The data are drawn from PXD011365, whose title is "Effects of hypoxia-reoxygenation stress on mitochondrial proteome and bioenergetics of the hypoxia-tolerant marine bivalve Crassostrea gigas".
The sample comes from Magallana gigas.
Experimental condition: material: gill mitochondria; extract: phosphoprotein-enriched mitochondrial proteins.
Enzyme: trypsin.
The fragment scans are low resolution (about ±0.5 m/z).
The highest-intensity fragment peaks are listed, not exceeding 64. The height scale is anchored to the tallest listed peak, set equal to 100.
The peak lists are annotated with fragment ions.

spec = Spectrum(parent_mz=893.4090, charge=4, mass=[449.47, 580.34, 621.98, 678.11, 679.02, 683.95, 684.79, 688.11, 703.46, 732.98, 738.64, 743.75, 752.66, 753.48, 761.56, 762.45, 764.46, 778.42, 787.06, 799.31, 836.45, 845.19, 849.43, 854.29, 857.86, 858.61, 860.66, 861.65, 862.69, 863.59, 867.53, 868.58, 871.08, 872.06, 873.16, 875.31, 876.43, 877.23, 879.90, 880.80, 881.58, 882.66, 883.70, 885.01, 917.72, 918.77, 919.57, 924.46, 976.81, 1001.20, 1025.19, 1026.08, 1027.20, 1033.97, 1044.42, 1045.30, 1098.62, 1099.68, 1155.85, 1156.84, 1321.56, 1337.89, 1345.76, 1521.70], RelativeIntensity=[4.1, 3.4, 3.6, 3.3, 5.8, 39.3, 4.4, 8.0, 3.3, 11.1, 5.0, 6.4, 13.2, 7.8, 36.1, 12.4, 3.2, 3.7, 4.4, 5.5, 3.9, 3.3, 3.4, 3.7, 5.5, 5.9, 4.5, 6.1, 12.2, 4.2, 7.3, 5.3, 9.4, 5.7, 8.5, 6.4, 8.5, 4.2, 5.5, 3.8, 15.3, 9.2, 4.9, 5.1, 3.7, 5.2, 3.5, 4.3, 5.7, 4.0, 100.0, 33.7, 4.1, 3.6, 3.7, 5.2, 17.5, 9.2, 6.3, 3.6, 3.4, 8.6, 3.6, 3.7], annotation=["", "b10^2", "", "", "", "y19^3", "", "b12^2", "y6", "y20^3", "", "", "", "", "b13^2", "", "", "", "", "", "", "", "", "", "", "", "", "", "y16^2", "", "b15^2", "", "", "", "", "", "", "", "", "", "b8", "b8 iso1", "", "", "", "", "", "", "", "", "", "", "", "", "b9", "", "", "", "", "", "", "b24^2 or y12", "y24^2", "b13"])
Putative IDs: {"TTAEHNQVYDTNFPDISNGEEHSSPPIQGQ(deam)TR": 0.25, "TTAEHNQVYDTNFPDISN(deam)GEEHSSPPIQGQTR": 0.25, "TTAEHNQVYDTNFPDISNGEEHSSPPIQ(deam)GQTR": 0.25, "TTAEHNQVYDTNFPDISNGEEHSSPPIQGQTR selected as M+1": 0.10}
Neutral mass: 3569.607 Da